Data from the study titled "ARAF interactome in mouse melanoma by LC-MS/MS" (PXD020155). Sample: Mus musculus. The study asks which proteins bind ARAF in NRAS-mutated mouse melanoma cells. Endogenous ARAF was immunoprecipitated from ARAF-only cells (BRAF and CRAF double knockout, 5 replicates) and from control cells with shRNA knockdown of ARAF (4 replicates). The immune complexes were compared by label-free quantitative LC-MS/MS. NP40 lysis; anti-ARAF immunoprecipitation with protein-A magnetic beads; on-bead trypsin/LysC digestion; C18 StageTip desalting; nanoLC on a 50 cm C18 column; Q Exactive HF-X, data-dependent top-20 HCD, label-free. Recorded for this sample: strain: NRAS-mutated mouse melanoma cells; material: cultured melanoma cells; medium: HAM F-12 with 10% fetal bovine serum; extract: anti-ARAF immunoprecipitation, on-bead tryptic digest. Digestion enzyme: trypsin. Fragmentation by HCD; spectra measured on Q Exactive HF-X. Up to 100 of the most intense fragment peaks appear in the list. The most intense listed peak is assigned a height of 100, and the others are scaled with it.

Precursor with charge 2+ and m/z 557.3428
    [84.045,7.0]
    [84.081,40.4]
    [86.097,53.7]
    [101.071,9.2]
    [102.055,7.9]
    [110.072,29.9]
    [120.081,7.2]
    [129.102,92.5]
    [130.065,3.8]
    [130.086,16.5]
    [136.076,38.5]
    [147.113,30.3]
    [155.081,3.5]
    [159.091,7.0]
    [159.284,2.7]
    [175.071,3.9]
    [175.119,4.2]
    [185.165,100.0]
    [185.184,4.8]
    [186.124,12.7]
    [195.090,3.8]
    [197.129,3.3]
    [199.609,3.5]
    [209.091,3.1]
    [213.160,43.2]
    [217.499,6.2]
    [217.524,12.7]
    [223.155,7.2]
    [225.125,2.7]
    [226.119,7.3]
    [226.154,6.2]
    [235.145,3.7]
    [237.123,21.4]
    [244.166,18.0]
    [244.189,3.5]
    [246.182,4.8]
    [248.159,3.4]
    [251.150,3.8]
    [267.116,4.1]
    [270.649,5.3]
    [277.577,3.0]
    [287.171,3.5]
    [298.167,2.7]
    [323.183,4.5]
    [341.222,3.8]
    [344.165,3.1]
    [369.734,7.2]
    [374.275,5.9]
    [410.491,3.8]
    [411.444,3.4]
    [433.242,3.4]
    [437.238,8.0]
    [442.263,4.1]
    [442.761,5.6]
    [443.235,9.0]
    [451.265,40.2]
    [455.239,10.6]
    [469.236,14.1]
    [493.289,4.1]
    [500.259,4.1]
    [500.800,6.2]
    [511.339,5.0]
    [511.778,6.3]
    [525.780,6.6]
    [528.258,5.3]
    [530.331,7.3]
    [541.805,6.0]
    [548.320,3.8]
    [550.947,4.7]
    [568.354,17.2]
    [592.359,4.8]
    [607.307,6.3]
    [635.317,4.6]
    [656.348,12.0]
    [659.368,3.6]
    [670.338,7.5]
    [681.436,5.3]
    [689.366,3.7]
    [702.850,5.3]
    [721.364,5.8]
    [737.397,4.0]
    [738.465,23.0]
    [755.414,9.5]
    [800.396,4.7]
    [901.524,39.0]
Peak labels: 147.113 -> y1; 246.182 -> y2; 374.275 -> y3; 511.339 -> y4; 568.354 -> y5; 681.436 -> y6; 341.222 -> y6^2; 738.465 -> y7; 369.734 -> y7^2; 901.524 -> y8; 451.265 -> y8^2; 500.800 -> y9^2; 213.160 -> b2; 433.242 -> b4; 129.102 -> y1-18; 130.086 -> y1-17; 185.165 -> a2; 323.183 -> internal GHK; 84.081 -> immonium K-17; 86.097 -> immonium L/I; 110.072 -> immonium H; 136.076 -> immonium Y
Top candidate: LVYGLGHKVK
Probability: 99%
Next best: none
PTMs: none
Chemical formula: C53H88N14O12
Monoisotopic mass: 1112.6706 Da
Cleavages seen: 9 of 9
From protein: HECT domain E3 ubiquitin protein ligase 4 (Hectd4, E9Q2E4)
Species: Mus musculus
Peptide ends: one end was not made by the enzyme
Order not fixed by the main ion series: none